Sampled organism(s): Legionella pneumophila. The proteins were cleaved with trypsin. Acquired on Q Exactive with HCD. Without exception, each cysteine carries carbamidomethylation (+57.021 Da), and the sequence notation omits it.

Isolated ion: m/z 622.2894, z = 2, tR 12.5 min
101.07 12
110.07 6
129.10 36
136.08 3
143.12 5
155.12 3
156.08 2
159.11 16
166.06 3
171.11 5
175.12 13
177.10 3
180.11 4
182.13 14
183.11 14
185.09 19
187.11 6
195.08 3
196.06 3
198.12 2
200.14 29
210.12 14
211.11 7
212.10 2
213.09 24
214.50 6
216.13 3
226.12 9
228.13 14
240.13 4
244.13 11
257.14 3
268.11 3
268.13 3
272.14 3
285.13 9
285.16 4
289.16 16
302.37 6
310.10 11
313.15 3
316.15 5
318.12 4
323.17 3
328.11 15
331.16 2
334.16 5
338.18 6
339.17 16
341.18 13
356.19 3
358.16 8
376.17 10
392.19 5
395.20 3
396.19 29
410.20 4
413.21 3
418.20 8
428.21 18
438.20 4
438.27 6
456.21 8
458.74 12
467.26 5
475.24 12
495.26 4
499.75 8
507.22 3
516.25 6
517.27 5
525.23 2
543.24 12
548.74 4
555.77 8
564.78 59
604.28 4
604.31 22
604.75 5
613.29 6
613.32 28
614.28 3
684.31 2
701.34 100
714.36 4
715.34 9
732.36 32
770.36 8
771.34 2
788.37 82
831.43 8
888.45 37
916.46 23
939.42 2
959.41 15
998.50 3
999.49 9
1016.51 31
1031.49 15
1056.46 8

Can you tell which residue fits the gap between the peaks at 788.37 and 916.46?
Observed difference: 128.09. Matching residue: lysine (K). Residue mass: 128.09.

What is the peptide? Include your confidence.
DPDKSPEWNR, confident, 99%

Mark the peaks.
175.12: y1, 185.09: a2, 195.08: b2-H2O, 198.12: KS-H2O internal, 213.09: b2, 216.13: KS internal, 244.13: DK internal, 272.14: y2-NH3, 289.16: y2, 310.10: b3-H2O, 313.15: DKS-H2O internal, 328.11: b3, 331.16: DKS internal, 341.18: PDK internal, 428.21: a4, 438.20: b4-H2O, 456.21: b4, 458.74: y7++, 475.24: y3, 516.25: y8++, 525.23: b5-H2O, 543.24: b5, 555.77: y9-H2O++, 564.78: y9++, 604.28: y4, 613.29: parent-H2O++, 684.31: y5-NH3, 701.34: y5, 770.36: y6-H2O, 771.34: y6-NH3, 788.37: y6, 916.46: y7, 1031.49: y8

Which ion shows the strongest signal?
Ion: y5. m/z: 701.34. Corresponds to the last 5 residues (PEWNR), charge 1+.

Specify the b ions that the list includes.
b2, b3, b4 and b5.

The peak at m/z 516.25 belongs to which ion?
What appears at m/z 516.25 is y8++, namely the last 8 residues (DKSPEWNR), charge 2+.